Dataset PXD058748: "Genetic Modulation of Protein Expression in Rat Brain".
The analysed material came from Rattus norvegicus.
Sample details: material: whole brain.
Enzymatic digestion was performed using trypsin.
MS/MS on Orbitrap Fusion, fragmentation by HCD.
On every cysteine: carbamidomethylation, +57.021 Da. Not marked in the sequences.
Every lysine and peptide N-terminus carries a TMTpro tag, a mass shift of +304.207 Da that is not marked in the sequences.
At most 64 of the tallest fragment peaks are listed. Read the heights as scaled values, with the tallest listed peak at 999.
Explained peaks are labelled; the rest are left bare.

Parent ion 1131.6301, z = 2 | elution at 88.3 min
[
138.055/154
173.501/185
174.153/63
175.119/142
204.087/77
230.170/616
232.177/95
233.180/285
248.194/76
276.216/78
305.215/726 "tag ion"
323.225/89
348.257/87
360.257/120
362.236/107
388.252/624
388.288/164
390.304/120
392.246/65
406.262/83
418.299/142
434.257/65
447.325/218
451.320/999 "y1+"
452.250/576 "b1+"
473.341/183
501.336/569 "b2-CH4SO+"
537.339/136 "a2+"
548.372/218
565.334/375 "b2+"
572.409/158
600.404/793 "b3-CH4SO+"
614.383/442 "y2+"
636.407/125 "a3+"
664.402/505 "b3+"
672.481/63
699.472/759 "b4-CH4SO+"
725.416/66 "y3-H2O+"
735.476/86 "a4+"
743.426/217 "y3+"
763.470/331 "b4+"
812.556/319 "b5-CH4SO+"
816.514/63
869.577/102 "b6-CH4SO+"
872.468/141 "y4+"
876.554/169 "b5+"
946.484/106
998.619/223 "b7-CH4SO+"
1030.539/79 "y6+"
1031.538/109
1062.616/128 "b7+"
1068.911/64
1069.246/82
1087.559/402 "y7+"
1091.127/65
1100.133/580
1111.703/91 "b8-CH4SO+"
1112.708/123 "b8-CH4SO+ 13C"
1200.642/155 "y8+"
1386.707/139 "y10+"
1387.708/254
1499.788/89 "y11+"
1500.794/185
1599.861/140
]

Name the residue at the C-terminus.
Lysine, i.e. K.

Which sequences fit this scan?
M[+15.9949]IVVLGEIGGTEEYK (99%)

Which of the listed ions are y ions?
y1, y2, y3, y4, y6, y7, y8, y10 and y11.